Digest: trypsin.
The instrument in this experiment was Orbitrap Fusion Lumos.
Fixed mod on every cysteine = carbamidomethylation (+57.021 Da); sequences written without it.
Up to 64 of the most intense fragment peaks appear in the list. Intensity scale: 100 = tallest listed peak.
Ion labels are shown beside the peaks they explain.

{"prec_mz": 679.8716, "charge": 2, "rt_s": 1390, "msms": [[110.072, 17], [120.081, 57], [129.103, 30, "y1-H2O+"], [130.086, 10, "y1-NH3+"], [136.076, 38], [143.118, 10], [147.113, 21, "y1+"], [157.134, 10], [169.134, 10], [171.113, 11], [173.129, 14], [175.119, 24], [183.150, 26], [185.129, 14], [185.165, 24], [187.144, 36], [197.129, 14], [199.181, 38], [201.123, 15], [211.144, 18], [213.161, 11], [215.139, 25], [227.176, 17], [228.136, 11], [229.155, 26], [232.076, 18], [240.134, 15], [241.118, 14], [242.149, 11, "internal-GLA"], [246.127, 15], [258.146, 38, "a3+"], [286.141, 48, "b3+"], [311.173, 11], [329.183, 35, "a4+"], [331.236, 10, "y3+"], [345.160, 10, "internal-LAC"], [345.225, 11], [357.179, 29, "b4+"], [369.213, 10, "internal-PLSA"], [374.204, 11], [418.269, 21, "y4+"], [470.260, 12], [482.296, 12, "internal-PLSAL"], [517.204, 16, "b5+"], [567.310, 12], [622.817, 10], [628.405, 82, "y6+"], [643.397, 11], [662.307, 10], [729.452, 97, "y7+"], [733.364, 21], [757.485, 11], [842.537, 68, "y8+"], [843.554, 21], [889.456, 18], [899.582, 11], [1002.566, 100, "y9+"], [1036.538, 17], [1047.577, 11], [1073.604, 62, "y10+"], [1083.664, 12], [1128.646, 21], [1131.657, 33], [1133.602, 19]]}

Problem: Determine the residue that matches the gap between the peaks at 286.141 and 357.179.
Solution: The residue mass of alanine (A) is 71.037, which matches the gap of 71.038.

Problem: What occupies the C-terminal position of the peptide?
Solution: Lysine, written K.

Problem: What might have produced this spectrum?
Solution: N(deam)GLACITPLSALK - 98%